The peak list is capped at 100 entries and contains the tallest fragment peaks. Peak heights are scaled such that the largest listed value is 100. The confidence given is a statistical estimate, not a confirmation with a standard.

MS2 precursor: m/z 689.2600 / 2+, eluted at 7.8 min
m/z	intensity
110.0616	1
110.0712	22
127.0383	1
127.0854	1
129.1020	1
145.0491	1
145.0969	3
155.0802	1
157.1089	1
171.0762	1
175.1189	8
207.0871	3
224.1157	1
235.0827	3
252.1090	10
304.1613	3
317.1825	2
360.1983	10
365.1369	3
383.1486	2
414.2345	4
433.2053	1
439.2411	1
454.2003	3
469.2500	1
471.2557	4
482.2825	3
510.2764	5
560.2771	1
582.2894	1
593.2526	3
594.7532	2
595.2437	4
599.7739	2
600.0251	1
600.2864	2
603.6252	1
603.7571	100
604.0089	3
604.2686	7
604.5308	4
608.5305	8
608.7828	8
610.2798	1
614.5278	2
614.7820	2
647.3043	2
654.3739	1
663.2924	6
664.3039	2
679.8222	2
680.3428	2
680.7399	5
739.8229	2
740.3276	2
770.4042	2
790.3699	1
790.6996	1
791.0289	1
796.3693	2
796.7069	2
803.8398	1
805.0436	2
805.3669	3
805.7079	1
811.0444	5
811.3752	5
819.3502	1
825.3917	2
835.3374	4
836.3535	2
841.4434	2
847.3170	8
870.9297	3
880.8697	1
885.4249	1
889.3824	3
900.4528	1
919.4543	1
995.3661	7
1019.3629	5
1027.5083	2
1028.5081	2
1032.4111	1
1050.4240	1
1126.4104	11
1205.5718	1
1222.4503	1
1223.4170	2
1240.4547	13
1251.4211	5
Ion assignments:
  175.1189 y1
  304.1613 y2
  433.2053 y3
  663.2924 y5
  835.3374 y7
  995.3661 y8
  1126.4104 y9
  1240.4547 y10
  252.1090 b2
  383.1486 b3
  157.1089 y1-H2O
  1222.4503 y10-H2O
  1223.4170 y10-NH3
  235.0827 b2-NH3
  365.1369 b3-H2O
  224.1157 a2
  680.7399 p-NH3^2+
  110.0712 immonium H
Leading candidate: HNMC(cam)GDTEEER (confident)
Mods: carbamidomethylation on C4
Chemical formula: C51H80N18O23S2
Calculated mass: 1376.5085 Da
Mass error: -2.2 ppm
Explained intensity: 27%
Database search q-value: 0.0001
Species: Bos taurus
Order not fixed by the main ion series: G5-D6, T7-E8

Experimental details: The sample analysed here came from Bos taurus. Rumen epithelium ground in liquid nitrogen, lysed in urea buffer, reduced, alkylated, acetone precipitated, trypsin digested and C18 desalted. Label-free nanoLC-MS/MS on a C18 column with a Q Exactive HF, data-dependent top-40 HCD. Digestion enzyme: trypsin. Spectra from Q Exactive HF, fragmentation method HCD.